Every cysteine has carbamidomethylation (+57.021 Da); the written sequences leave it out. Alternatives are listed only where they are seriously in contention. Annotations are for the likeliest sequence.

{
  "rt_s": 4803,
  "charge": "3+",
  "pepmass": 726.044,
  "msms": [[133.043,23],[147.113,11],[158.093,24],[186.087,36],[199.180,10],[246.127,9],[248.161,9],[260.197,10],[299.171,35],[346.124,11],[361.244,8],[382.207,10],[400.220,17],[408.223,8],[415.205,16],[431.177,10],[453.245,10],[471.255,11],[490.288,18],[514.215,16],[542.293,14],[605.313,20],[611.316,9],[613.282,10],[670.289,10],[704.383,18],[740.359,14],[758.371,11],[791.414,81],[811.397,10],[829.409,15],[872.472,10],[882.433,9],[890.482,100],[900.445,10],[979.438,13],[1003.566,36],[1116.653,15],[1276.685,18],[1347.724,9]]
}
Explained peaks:
immonium C(cam) 133.043
y1 147.113
a2 158.093
b2 186.087
y2 260.197
b3 299.171
int DET 346.124
y3 361.244
b4-H2O 382.207
b4 400.220
int SVDE 431.177
b5-H2O 453.245
b5 471.255
y4 490.288
b6 542.293
y5 605.313
b7-H2O 611.316
y6 704.383
b8-H2O 740.359
b8 758.371
y7 791.414
b9-H2O 811.397
b9 829.409
y8-H2O 872.472
b10-H2O 882.433
y8 890.482
b10 900.445
y9 1003.566
y10 1116.653
y11 1276.685
y12 1347.724
Putative peptide: NALTAASEAACLIVSVDETIK - 0.99
Modified residues: only the fixed ones; Formula: C92H158N24O34S; Explained intensity: 86%; Taxon: Homo sapiens; Precursor neutral mass: 2175.110 Da

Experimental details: The sample was obtained from Homo sapiens. Conditions of this sample: clinical group: histologically normal; time: adult; material: CD4+ T cells; extract: basic reversed-phase peptide fractionation; method: basic reversed-phase fractionation, LTQ Orbitrap Elite; fraction: 21. The method of fragmentation was HCD.